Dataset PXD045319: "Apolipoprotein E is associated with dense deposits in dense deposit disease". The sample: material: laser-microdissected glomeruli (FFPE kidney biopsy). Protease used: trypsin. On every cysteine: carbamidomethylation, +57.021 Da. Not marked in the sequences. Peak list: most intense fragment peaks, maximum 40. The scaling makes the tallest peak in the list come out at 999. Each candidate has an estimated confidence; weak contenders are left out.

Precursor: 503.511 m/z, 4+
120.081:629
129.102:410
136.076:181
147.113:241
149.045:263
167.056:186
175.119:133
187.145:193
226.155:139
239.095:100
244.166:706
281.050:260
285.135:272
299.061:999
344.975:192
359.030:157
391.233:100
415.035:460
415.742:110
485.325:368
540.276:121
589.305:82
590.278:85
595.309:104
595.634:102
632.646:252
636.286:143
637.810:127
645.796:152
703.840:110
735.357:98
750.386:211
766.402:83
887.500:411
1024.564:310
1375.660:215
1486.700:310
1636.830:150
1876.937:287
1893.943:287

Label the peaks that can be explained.
m/z 147.113: y1
m/z 244.166: y2
m/z 391.233: y3
m/z 415.742: y7++
m/z 887.500: y8
m/z 1024.564: y9
m/z 750.386: y13++
m/z 1636.830: y14
m/z 595.309: y15+++
m/z 703.840: b12++
m/z 129.102: y1-H2O
m/z 226.155: y2-H2O
m/z 1893.943: y16-H2O
m/z 120.081: imm(F)

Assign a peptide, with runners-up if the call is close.
VQFHTCTIHGPQLTFPK
Est. probability: 99%

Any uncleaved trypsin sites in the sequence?
There are none.

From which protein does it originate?
Tensin-2 (TNS2, Q63HR2), residues 384 to 400.

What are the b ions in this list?
b12.

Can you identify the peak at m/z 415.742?
m/z 415.742 is identified as y7++, representing the last 7 residues (PQLTFPK), charge 2+.